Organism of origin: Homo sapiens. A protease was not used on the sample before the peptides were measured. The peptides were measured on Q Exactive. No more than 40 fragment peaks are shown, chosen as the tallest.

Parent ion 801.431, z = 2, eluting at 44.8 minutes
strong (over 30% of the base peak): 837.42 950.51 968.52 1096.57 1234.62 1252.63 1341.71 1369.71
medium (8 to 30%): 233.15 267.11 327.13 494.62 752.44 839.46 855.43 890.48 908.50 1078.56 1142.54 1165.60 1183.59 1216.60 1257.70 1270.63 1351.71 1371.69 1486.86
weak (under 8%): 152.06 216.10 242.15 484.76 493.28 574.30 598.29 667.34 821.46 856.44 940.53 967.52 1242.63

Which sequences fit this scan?
ESQPRSGLLQSSVIT [almost certain, 99%]

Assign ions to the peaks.
int. SQ (216.10), y2 (233.15), int. LQ (242.15), b3-H2O (327.13), b9++ (484.76), b5 (598.29), b8-H2O (837.42), b8 (855.43), b9-H2O (950.51), b9 (968.52), b10-H2O (1078.56), b10 (1096.57), b11-H2O (1165.60), b11 (1183.59), a12 (1242.63), b12-H2O (1252.63), y12 (1257.70), b12 (1270.63), a13 (1341.71), b13-H2O (1351.71), b13 (1369.71)

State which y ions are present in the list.
y2 and y12.

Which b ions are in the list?
b5, b8, b9, b10, b11, b12 and b13.

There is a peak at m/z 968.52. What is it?
At m/z 968.52 the ion is b9, which denotes the first 9 residues (ESQPRSGLL), charge 1+.